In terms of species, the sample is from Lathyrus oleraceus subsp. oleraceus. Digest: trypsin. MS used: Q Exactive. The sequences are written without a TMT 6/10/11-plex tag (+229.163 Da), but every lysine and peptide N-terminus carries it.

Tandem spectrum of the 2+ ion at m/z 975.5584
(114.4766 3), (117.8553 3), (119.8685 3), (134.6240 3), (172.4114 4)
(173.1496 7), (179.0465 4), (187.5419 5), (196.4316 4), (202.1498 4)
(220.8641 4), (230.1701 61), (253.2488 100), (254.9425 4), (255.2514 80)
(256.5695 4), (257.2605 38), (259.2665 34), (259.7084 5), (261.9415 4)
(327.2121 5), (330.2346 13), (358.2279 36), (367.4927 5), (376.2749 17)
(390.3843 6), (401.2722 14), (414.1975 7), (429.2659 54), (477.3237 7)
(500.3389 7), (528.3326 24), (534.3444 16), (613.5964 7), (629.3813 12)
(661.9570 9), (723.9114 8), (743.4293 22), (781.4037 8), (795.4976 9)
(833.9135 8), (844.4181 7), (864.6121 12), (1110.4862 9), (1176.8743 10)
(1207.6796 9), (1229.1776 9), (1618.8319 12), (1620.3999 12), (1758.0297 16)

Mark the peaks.
376.2749: y1 | 477.3237: y2 | 534.3444: y3 | 1207.6796: y9 | 358.2279: b1 | 429.2659: b2 | 528.3326: b3 | 629.3813: b4 | 743.4293: b5 | 330.2346: a1 | 401.2722: a2 | 500.3389: a3 | 414.1975: internal TNPT | 230.1701: intact tag

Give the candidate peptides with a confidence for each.
QAVTNPTNTLFGTK
ID confidence: very strong

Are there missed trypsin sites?
No, none.

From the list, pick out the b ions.
b1, b2, b3, b4 and b5.

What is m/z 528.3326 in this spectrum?
For m/z 528.3326, the assignment is b3: the first 3 residues (QAV), charge 1+.

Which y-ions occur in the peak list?
y1, y2, y3 and y9.